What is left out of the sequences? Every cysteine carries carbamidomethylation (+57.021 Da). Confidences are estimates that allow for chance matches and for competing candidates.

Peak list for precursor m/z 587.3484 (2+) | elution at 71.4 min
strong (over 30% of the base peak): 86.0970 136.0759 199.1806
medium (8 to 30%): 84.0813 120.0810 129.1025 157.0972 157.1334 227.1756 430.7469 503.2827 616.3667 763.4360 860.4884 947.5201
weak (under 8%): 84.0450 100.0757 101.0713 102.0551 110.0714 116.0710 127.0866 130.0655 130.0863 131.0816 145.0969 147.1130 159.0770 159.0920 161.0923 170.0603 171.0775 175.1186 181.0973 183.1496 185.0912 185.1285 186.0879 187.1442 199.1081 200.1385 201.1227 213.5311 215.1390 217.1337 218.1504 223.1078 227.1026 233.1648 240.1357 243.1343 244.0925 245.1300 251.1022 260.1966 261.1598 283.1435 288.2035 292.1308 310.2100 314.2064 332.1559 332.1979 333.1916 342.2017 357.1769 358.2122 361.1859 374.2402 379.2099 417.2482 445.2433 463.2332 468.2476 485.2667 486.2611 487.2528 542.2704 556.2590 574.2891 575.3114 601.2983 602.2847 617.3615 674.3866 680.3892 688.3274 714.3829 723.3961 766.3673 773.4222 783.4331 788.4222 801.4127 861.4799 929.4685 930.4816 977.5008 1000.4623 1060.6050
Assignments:
84.0450: immonium E-H2O
84.0813: immonium K-NH3
86.0970: immonium L/I
102.0551: immonium E
120.0810: immonium F
129.1025: y1-H2O
130.0863: y1-NH3
147.1130: y1
157.0972: int. SP-CO
185.0912: int. SP
199.1806: a2
201.1227: int. IS
215.1390: int. IE-CO
217.1337: int. PF-CO
227.1756: b2
233.1648: int. FI-CO
243.1343: int. IE
244.0925: int. EN
245.1300: int. PF
260.1966: y2
261.1598: int. FI
314.2064: b3
357.1769: int. IEN
358.2122: int. PFI
374.2402: y3
430.7469: y7++
445.2433: int. ISPF
486.2611: y4-NH3
487.2528: int. PFIE
503.2827: y4
601.2983: int. PFIEN
616.3667: y5
714.3829: int. PFIENI
763.4360: y6
860.4884: y7
947.5201: y8
1060.6050: y9
Peptide call: IISPFIENIK - secure, 99%
Modifications: none
Elemental formula: C56H92N12O15
Calculated mass: 1172.6805 Da
Precursor error: +1.5 ppm
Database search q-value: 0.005
Taxon: Dreissena polymorpha
Measured neutral mass: 1172.682 Da
Cleavage: one end was not made by the enzyme
Order not fixed by the main ion series: none

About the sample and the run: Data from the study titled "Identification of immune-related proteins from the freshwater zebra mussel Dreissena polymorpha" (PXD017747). The sample comes from Dreissena polymorpha. Protein digestion was performed with trypsin. Mass spectrometer used: Q Exactive HF.